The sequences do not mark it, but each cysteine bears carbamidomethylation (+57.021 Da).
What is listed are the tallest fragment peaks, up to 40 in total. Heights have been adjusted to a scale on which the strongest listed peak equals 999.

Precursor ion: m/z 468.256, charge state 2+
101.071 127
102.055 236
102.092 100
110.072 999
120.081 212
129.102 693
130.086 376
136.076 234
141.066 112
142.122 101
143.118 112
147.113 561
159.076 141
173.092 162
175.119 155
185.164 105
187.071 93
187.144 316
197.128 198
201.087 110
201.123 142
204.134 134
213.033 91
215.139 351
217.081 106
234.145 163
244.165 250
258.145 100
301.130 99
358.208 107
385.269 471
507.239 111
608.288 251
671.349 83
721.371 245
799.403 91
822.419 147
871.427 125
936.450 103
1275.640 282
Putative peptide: ITLTASDSK (0.99)
Mods: none; Formula: C39H70N10O16; Explained intensity: 40%; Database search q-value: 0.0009; Protein match: Inter-alpha-trypsin inhibitor heavy chain H6 (itih6, A0A8M3AYJ4); Protein positions: 530-538; Measured neutral mass: 934.497 Da
Annotated peaks: 147.113 (y1); 234.145 (y2); 507.239 (y5); 608.288 (y6); 721.371 (y7); 822.419 (y8); 215.139 (b2); 129.102 (y1-18); 130.086 (y1-17); 197.128 (b2-18); 187.144 (a2)

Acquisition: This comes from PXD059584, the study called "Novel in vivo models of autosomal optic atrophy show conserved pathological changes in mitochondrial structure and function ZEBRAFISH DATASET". Organism(s): Danio rerio. Recorded for this sample: material: larval heads. enzyme=trypsin. Tandem mass spectra were obtained on Q Exactive. The software merged each recognised isotope cluster into one peak at charge 1.